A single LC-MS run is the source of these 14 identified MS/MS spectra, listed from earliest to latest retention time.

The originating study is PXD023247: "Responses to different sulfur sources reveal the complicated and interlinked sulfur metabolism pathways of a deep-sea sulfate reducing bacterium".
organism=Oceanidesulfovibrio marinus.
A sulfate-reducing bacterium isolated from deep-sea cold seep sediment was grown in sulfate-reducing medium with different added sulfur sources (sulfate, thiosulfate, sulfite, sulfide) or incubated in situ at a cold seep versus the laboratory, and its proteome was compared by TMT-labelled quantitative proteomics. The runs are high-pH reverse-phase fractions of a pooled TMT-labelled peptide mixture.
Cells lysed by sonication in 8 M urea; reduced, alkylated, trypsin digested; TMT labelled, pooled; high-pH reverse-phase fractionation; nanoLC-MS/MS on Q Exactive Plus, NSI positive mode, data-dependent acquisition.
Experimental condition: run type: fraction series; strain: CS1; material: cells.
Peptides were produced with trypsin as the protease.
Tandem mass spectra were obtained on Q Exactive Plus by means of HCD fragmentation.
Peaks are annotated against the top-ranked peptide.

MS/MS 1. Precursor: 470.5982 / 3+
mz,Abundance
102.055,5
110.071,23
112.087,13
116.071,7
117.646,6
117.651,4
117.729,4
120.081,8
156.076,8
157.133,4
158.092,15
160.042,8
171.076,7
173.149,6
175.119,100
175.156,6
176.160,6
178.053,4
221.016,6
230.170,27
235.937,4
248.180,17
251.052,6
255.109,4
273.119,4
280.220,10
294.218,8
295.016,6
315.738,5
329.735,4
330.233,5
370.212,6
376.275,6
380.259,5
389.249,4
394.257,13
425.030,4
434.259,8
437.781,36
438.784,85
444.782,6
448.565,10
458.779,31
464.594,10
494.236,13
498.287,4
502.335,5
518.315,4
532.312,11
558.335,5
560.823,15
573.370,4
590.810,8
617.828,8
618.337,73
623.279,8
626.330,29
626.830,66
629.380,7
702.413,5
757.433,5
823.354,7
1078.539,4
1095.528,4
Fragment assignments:
102.06 → imm E
112.09 → imm R-NH3
120.08 → imm F
158.09 → y1-NH3
175.12 → y1
230.17 → intact tag
273.12 → y2-NH3
294.22 → b1++
329.74 → b2++
394.26 → b3++
458.78 → b4++
464.59 → p-H2O+++
494.24 → y4
532.31 → b5++
560.82 → b6++
618.34 → b7++
623.28 → y5
823.35 → y7
Ranked matches:
1. [TMT6plex]-K[TMT6plex]AEEFGDR	99%
Elemental formula: C56[13C]8H102N14[15N]2O19
Backbone bonds with an ion: 7 of 7
Measured neutral mass: 1408.773 Da

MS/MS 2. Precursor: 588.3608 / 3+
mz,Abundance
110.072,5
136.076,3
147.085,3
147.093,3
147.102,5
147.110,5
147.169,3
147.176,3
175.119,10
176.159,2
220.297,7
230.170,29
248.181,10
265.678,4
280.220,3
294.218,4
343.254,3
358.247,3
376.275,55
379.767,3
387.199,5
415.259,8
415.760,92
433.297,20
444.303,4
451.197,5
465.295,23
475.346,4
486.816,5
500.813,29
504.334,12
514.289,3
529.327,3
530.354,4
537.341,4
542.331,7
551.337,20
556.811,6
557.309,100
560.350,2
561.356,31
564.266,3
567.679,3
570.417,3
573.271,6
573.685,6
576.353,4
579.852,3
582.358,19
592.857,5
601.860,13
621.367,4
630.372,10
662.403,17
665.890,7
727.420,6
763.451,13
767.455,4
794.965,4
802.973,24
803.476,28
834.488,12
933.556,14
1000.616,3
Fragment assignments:
230.17 → intact tag
294.22 → b1++
358.25 → b2++
376.28 → y1
415.76 → b3++
433.30 → y2
465.30 → b4++
500.81 → b5++
504.33 → y3
542.33 → b6-H2O++
551.34 → b6++
561.36 → y4
582.36 → p-H2O+++
592.86 → b7-H2O++
601.86 → b7++
621.37 → b8-H2O++
630.37 → b8++
662.40 → y5
665.89 → b9++
763.45 → y6
834.49 → y7
933.56 → y8
1000.62 → b5
Ranked matches:
1. [TMT6plex]-K[TMT6plex]QDVATTGAGK[TMT6plex]	99%
Elemental formula: C68[13C]12H138N17[15N]3O23
Backbone bonds with an ion: 10 of 10
Source protein: HlyD family efflux transporter periplasmic adaptor subunit (DQK91_13225, A0A6P1ZES9)
Measured neutral mass: 1762.061 Da

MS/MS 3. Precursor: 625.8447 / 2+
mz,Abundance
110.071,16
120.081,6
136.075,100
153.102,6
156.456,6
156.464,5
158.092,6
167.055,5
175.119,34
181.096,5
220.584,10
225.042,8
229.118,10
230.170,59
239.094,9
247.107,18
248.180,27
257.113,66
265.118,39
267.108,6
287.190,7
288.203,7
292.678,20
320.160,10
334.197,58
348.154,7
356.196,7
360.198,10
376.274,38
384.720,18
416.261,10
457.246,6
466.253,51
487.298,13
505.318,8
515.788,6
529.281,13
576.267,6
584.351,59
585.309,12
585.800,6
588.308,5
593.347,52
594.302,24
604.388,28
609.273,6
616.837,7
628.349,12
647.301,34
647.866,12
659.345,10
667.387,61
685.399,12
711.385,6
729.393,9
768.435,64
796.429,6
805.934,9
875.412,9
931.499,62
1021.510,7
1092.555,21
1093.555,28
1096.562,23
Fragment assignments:
230.17 → intact tag
287.19 → b1
376.27 → y1
505.32 → y2
604.39 → y3
616.84 → p-H2O++
647.30 → b5
875.41 → b7
Ranked matches:
1. [TMT6plex]-GGGMDVEK[TMT6plex]	90%
Elemental formula: C47[13C]8H93N11[15N]2O17S
Backbone bonds with an ion: 4 of 7
Measured neutral mass: 1249.675 Da

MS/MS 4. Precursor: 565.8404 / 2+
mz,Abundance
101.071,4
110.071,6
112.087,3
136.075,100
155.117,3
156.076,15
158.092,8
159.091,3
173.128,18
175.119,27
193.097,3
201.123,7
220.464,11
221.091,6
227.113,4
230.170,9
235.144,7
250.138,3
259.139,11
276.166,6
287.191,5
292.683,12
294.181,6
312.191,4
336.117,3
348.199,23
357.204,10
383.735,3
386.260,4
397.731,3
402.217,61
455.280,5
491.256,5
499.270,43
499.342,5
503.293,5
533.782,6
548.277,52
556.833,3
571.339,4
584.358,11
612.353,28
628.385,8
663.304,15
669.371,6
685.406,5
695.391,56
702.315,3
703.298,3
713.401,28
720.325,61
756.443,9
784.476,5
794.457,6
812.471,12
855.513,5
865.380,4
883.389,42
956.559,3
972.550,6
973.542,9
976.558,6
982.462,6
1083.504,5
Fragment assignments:
101.07 → imm Q
112.09 → imm R-NH3
158.09 → y1-NH3
175.12 → y1
230.17 → intact tag
259.14 → y2-NH3
276.17 → y2
287.19 → b1
386.26 → b2
499.34 → b3
503.29 → y4
556.83 → p-H2O++
628.39 → b4
756.44 → b5
855.51 → b6
956.56 → b7
Ranked matches:
1. [TMT6plex]-GVLEQVTR	90%
Elemental formula: C46[13C]4H88N13[15N]O15
Backbone bonds with an ion: 7 of 7
Source protein: LemA family protein (DQK91_17730, A0A6P1ZCA9)
Measured neutral mass: 1129.666 Da

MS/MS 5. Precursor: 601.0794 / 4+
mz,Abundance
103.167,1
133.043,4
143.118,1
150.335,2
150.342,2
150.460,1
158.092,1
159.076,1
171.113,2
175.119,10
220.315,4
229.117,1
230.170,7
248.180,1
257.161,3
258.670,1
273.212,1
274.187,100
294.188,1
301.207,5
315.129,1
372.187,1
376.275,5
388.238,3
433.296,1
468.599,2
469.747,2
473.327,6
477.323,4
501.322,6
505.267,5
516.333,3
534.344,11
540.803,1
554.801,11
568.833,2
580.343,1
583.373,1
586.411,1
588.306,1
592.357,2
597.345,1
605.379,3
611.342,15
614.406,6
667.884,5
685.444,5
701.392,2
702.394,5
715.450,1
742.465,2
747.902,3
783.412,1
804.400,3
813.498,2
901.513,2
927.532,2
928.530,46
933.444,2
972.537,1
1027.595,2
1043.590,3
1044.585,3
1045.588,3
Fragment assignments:
133.04 → imm C(cam)
230.17 → intact tag
258.67 → y3-H2O++
294.19 → y4-H2O++
315.13 → int EQG
376.28 → y1
469.75 → b7++
477.32 → y2
501.32 → a3
505.27 → b8++
516.33 → y3-H2O
534.34 → y3
554.80 → b9++
605.38 → y4
611.34 → b10++
667.88 → b11++
747.90 → b12++
783.41 → b13++
Ranked matches:
1. [TMT6plex]-GLEQGSHAVIIC[Carbamidomethyl]AGSSAGTK[TMT6plex]	99%
Elemental formula: C96[13C]8H175N27[15N]2O33S
Backbone bonds with an ion: 11 of 19
Measured neutral mass: 2400.288 Da

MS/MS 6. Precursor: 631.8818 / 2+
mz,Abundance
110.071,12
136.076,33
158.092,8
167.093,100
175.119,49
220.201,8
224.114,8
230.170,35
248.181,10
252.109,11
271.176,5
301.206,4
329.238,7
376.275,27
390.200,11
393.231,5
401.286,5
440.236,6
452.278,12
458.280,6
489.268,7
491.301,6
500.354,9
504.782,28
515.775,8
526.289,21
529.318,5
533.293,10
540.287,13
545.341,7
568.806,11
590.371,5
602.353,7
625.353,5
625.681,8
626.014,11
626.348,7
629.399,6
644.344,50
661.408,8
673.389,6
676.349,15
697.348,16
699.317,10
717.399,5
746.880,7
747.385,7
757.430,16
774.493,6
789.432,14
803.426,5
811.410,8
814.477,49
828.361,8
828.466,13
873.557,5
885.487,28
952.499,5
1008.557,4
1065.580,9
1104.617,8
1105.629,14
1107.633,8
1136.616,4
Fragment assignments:
230.17 → intact tag
376.28 → y1
390.20 → b1
489.27 → b2
491.30 → y2
590.37 → y3
602.35 → b3
661.41 → y4
673.39 → b4
774.49 → y5
873.56 → y6
Ranked matches:
1. [TMT6plex]-C[Carbamidomethyl]VLAVDK[TMT6plex]	90%
Elemental formula: C50[13C]8H101N11[15N]2O15S
Backbone bonds with an ion: 6 of 6
Measured neutral mass: 1261.749 Da
Likely interfering peptide: [TMT6plex]-YPADLYLEGSDQHR/3 at m/z 631.65, with y1 175.12, y3 440.24, b4 676.35, y6 699.32, b5 789.43, y7 828.36, b6 952.50, b7 1065.58

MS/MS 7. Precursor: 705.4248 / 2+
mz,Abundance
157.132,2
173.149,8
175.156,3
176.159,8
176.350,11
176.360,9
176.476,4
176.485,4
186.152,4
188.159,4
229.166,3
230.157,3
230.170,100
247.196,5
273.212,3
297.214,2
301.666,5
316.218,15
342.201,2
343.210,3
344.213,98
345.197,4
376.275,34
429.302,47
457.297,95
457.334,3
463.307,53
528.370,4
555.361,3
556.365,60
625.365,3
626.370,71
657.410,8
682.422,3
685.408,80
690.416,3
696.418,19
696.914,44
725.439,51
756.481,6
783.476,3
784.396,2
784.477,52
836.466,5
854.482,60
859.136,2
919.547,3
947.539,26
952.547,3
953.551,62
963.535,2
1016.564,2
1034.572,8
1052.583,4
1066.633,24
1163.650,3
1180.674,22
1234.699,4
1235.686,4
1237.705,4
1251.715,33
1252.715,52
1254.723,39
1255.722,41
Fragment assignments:
230.17 → intact tag
316.22 → a1
342.20 → int IVE
344.21 → b1
376.28 → y1
429.30 → a2
457.30 → b2
463.31 → y2
528.37 → a3
556.37 → b3
626.37 → y3
657.41 → a4
685.41 → b4
696.42 → p-H2O++
696.91 → p-NH3++
725.44 → y4
756.48 → a5
784.48 → b5
836.47 → y5-H2O
854.48 → y5
919.55 → a6
947.54 → b6
953.55 → y6
1016.56 → b7-H2O
1034.57 → b7
1066.63 → y7
Ranked matches:
1. [TMT6plex]-NIVEVYSK[TMT6plex]	99%
Elemental formula: C59[13C]8H110N12[15N]2O18
Backbone bonds with an ion: 7 of 7
Source protein: Dissimilatory-type sulfite reductase subunit beta (dsrB, A0A6P1ZKV4)
Measured neutral mass: 1408.835 Da

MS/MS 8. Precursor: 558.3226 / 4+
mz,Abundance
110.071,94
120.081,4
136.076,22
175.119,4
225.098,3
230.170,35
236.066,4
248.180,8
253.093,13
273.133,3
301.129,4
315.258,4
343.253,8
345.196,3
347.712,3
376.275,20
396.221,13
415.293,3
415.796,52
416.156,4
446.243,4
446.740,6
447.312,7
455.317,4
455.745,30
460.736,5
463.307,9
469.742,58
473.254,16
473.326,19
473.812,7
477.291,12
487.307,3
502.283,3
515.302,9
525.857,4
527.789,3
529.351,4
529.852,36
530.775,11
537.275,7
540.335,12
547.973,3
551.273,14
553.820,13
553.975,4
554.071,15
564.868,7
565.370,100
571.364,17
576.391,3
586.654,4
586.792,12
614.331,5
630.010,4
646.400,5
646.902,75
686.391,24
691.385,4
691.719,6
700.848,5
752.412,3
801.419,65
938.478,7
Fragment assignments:
110.07 → imm H
136.08 → imm Y
225.10 → int DH-CO
230.17 → intact tag
253.09 → int DH
273.13 → int HY-CO
301.13 → int HY
315.26 → a1
343.25 → b1
376.28 → y1
415.80 → y3++
416.16 → int DHY
455.32 → y2-H2O
460.74 → b6-H2O++
469.74 → b6++
473.33 → y2
477.29 → y8+++
529.85 → y5++
551.27 → b7++
553.82 → p-H2O++++
553.98 → y10+++
554.07 → p-NH3++++
565.37 → y6++
571.36 → b3
586.65 → b11+++
586.79 → b8++
630.01 → y12+++
646.90 → y7++
686.39 → b4
700.85 → b10++
801.42 → b5
938.48 → b6
Ranked matches:
1. [TMT6plex]-ILDDDHYALDK[TMT6plex]PK[TMT6plex]	99%
Elemental formula: C93[13C]12H167N20[15N]3O29
Backbone bonds with an ion: 10 of 12
Source protein: Lon protease (lon, A0ABX6NC79)
Measured neutral mass: 2229.261 Da

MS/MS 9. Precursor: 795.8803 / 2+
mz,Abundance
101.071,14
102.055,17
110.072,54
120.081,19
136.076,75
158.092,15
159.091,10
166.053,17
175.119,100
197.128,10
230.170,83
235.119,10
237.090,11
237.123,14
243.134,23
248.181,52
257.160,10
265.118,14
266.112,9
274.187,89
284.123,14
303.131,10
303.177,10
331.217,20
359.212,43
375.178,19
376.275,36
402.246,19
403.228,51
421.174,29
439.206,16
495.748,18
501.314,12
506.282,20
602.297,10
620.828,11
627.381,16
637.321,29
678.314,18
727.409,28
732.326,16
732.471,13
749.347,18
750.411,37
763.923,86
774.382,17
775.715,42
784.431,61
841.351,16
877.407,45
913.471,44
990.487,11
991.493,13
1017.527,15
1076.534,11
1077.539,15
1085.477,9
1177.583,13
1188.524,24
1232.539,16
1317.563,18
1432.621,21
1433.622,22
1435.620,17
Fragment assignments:
102.06 → imm E
120.08 → imm F
136.08 → imm Y
158.09 → y1-NH3
175.12 → y1
230.17 → intact tag
257.16 → y2-NH3
274.19 → y2
331.22 → a1
359.21 → b1
403.23 → y3
421.17 → y6++
506.28 → b2
637.32 → b3
750.41 → b4
841.35 → y6
913.47 → b5
1085.48 → y8
1188.52 → b7
1232.54 → y9
1317.56 → b8
Ranked matches:
1. [TMT6plex]-EFMIYC[Carbamidomethyl]DEVR	99%
Elemental formula: C67[13C]4H108N15[15N]O21S2
Backbone bonds with an ion: 8 of 9
Source protein: Histidinol-phosphatase (DQK91_00845, A0A6P1ZL30)
Measured neutral mass: 1589.746 Da

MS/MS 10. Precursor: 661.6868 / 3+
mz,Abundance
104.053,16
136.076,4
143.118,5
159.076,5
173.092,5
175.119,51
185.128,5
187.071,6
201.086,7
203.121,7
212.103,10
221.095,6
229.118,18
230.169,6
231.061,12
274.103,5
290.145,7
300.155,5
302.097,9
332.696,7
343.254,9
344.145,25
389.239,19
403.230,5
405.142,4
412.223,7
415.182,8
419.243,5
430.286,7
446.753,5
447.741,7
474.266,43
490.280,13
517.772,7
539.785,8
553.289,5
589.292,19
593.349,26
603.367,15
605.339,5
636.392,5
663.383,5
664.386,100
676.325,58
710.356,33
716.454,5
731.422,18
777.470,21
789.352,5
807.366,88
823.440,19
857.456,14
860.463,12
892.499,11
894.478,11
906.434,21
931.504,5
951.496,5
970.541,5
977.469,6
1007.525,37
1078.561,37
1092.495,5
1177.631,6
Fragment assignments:
104.05 → imm M
136.08 → imm Y
175.12 → y1
230.17 → intact tag
300.16 → int DIA
419.24 → y3
490.28 → y4
603.37 → y5
710.36 → b4
731.42 → y7
823.44 → b5
860.46 → y8
894.48 → b6
931.50 → y9
951.50 → b7
Ranked matches:
1. [TMT6plex]-YTTDIAGTAEAGLAMIR	99%
Elemental formula: C83[13C]4H144N21[15N]O28S
Backbone bonds with an ion: 11 of 16
Measured neutral mass: 1982.039 Da
Likely interfering peptide: [TMT6plex]-ISYALDDAVMSDALDR/3 at m/z 662.00, with y2 290.15, y3 403.23, b2 430.29, y4 474.27, y5 589.29, b3 593.35, b4 664.39, y6 676.33, b5 777.47, y7 807.37, b6 892.50, y8 906.43, y9 977.47, b7 1007.53, b8 1078.56, y10 1092.50, b9 1177.63

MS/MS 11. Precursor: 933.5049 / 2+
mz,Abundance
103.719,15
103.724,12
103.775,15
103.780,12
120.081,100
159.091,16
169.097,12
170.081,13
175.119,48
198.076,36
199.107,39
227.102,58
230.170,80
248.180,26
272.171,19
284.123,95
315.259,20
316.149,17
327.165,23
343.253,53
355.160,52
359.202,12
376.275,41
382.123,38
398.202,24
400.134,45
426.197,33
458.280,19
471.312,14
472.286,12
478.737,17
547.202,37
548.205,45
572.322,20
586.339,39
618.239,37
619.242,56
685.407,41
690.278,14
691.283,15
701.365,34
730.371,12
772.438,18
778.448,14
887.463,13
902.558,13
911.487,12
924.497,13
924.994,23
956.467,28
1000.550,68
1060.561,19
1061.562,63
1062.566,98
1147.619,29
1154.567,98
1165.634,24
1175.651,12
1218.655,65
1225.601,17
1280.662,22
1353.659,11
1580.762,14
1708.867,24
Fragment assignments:
120.08 → imm F
159.09 → imm W
175.12 → y1
230.17 → intact tag
315.26 → a1
343.25 → b1
471.31 → b2
586.34 → b3
701.37 → b4
887.46 → b6
924.50 → p-H2O++
924.99 → p-NH3++
1147.62 → y10-H2O
1165.63 → y10
1280.66 → y11
Ranked matches:
1. [TMT6plex]-LQDDSVFATWTVVR	90%
Elemental formula: C82[13C]4H133N20[15N]O25
Backbone bonds with an ion: 6 of 13
Measured neutral mass: 1864.995 Da

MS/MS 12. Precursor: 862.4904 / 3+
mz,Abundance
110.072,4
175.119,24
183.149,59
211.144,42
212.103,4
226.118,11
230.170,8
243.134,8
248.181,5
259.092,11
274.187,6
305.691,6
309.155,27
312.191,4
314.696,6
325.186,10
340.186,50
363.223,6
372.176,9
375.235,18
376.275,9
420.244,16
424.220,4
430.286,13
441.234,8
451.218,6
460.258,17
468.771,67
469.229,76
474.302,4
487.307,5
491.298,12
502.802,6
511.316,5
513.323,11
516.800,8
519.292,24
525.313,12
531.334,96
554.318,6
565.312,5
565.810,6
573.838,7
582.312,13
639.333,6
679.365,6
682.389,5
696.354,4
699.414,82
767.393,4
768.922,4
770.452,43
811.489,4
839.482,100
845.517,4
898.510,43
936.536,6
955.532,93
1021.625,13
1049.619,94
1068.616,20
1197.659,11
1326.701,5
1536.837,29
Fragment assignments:
175.12 → y1
183.15 → int PL-CO
211.14 → int PL
212.10 → int PN
226.12 → int PQ
230.17 → intact tag
243.13 → int LE
259.09 → int EE
274.19 → y2
309.16 → int PPN
312.19 → int LTP
325.19 → int NPL
340.19 → int PLE
372.18 → int LEE
375.24 → y3
430.29 → b2
469.23 → int PLEE
474.30 → y4
513.32 → b3-H2O
519.29 → int PPNPL
531.33 → b3
582.31 → int PLEEL
639.33 → int PLEELG
679.37 → int PLPLEE
682.39 → y6-NH3
699.41 → y6
768.92 → y15++
770.45 → y7
811.49 → a6
839.48 → b6
898.51 → y9
936.54 → b7
955.53 → y10
1021.63 → a8
1049.62 → b8
1068.62 → y11
1197.66 → y12
1326.70 → y13
1536.84 → y15
Ranked matches:
1. [TMT6plex]-SLTPPNPLPLEELGGAAPQVTVR	99%
Elemental formula: C113[13C]4H194N29[15N]O35
Backbone bonds with an ion: 16 of 22
Measured neutral mass: 2584.449 Da

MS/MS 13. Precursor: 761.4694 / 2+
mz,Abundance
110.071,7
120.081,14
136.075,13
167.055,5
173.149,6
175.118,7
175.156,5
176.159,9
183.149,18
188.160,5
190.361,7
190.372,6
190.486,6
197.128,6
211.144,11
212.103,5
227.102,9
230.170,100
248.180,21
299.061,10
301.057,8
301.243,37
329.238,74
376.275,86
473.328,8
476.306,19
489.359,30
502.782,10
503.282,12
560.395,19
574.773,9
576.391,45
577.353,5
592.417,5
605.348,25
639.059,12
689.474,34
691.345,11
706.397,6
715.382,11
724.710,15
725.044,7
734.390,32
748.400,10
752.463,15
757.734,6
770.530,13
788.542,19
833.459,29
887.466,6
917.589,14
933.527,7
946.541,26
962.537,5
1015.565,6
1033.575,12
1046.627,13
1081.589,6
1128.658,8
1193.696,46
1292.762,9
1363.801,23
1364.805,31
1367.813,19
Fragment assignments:
120.08 → imm F
230.17 → intact tag
301.24 → a1
329.24 → b1
376.28 → y1
476.31 → b2
489.36 → y2
576.39 → y3
577.35 → a3
605.35 → b3
689.47 → y4
706.40 → a4
734.39 → b4
752.46 → p-H2O++
770.53 → y5-H2O
788.54 → y5
833.46 → b5
917.59 → y6
946.54 → b6
1015.57 → b7-H2O
1033.58 → b7
1046.63 → y7
1193.70 → y8
Ranked matches:
1. [TMT6plex]-VFEEVLSLK[TMT6plex]	99%
Elemental formula: C66[13C]8H122N12[15N]2O19
Backbone bonds with an ion: 8 of 8
Measured neutral mass: 1520.924 Da

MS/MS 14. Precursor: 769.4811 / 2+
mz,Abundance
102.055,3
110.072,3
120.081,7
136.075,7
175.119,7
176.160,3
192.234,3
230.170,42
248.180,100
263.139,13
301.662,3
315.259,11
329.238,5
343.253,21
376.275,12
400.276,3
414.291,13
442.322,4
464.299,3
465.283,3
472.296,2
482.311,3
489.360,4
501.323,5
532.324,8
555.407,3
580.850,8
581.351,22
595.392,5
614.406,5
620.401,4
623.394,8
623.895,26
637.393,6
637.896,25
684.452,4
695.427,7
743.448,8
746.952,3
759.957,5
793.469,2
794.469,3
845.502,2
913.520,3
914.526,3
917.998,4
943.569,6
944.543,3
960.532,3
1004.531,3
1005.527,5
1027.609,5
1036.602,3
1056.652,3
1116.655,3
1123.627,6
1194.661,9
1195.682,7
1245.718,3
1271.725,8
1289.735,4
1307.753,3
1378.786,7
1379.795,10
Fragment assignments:
102.06 → imm E
175.12 → y1
230.17 → intact tag
315.26 → a1
343.25 → b1
464.30 → y4-H2O
465.28 → y4-NH3
482.31 → y4
595.39 → y5
943.57 → b7
1056.65 → b8
Ranked matches:
1. [TMT6plex]-LSGLTIELPPLR	90%
Elemental formula: C68[13C]4H125N16[15N]O19
Backbone bonds with an ion: 4 of 11
Measured neutral mass: 1536.948 Da